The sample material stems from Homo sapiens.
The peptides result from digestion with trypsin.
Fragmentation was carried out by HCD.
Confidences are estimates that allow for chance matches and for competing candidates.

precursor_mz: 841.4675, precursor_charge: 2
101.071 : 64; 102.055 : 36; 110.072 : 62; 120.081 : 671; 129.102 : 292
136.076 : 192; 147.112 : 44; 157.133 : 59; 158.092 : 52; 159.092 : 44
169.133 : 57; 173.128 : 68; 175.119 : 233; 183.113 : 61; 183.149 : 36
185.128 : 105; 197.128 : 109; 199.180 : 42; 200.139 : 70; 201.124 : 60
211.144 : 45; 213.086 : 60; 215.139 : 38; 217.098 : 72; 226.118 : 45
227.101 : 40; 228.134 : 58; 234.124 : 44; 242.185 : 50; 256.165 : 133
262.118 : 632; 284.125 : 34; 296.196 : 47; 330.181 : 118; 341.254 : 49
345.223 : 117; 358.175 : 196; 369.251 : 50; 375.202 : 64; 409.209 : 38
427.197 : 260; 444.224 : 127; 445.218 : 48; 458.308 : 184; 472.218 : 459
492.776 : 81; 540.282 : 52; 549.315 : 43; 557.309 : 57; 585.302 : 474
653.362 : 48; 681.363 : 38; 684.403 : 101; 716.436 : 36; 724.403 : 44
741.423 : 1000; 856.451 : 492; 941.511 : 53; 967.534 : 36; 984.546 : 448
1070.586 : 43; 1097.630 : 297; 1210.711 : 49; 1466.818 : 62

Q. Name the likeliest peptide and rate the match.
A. [Gln->pyro-Glu]-QVFNLLKDGPEIGLR
Match confidence: 99%

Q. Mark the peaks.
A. 101.07 (Imm-Q); 102.06 (Imm-E); 120.08 (Imm-F); 158.09 (y1-NH3); 175.12 (y1); 183.11 (a2); 200.14 (int(NL-CO)); 227.10 (int(PE)); 228.13 (int(NL)); 234.12 (int(FN-CO)); 242.19 (int(LK)); 262.12 (int(FN)); 284.13 (int(GPE)); 330.18 (a3); 345.22 (y3); 358.18 (b3); 375.20 (int(FNL)); 444.22 (a4); 458.31 (y4); 472.22 (b4); 492.78 (y9²⁺); 549.32 (y10²⁺); 557.31 (a5); 585.30 (b5); 681.36 (b6-NH3); 684.40 (y6); 724.40 (y7-NH3); 741.42 (y7); 856.45 (y8); 941.51 (b8); 984.55 (y9); 1097.63 (y10); 1210.71 (y11)

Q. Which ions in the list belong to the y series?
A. y1, y3, y4, y6, y7, y8, y9, y10 and y11.

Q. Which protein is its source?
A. Diacylglycerol kinase alpha (DGKA, P23743), residues 405 to 419.